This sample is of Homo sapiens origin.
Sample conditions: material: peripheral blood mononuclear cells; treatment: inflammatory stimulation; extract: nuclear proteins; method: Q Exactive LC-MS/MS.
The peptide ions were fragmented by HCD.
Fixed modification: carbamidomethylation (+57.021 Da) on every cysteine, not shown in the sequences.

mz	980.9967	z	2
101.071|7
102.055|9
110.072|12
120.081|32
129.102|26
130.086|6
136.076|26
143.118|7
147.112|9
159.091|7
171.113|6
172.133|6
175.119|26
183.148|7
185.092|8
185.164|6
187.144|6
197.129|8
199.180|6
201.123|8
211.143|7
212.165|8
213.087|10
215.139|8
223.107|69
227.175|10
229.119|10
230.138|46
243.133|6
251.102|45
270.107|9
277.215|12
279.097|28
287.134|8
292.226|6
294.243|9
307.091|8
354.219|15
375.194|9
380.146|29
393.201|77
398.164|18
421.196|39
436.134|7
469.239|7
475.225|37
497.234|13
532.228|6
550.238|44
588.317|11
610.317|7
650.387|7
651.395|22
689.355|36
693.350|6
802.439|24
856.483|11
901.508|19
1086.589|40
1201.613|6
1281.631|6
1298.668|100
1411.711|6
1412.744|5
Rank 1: (ac)-KSYELPDGQVITIGNER
Certainty: high, 90%
Mods: acetylation on the N-terminus; Explained intensity: 38%; Neutral mass: 1959.979 Da; Order taken from the database: S2-L5, G8-Q9, T12-I13, G14-E16
Peak labels:
* 101.071 = Imm-Q
* 102.055 = Imm-E
* 136.076 = Imm-Y
* 143.118 = a1
* 171.113 = b1
* 175.119 = y1
* 270.107 = internal PDG
* 287.134 = y2-NH3
* 380.146 = internal SYE
* 398.164 = internal PDGQ
* 475.225 = y4
* 497.234 = internal PDGQV
* 610.317 = internal PDGQVI
* 689.355 = y6
* 802.439 = y7
* 901.508 = y8
* 1086.589 = y10
* 1201.613 = y11
* 1281.631 = y12-NH3
* 1298.668 = y12